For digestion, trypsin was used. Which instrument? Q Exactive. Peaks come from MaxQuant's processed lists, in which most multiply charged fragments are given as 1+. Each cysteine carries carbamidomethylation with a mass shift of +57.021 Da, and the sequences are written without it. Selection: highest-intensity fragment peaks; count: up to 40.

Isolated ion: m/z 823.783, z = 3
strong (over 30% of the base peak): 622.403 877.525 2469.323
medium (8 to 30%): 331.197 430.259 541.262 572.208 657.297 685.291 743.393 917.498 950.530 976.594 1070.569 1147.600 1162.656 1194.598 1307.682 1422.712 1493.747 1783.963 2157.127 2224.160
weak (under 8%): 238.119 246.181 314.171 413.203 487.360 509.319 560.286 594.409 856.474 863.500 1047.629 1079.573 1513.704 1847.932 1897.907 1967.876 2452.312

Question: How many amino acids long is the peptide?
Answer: The peptide is 23 residues long.

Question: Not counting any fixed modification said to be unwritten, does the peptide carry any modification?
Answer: Modifications to report: none.

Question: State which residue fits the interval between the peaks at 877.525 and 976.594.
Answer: Here the gap is 99.069, a match for valine (V) with its residue mass of 99.068.

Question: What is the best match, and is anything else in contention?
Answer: GRVPVIPSAVADLDESNFDKIVK
Reliability: secure
Also possible: none

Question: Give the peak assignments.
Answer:
2469.323  parent
622.403  b6
877.525  b9
1162.656  b12
1194.598  y10
976.594  b10
1493.747  y13
1422.712  y12
2157.127  y20
1307.682  y11
2224.160  b21
950.530  y8
430.259  b9-H2O(2+)
1070.569  y20-NH3(2+)
541.262  internal-PSAVAD
509.319  b5
1847.932  y17
594.409  a6
487.360  y4
246.181  y2
863.500  y7
1079.573  y9
1047.629  b11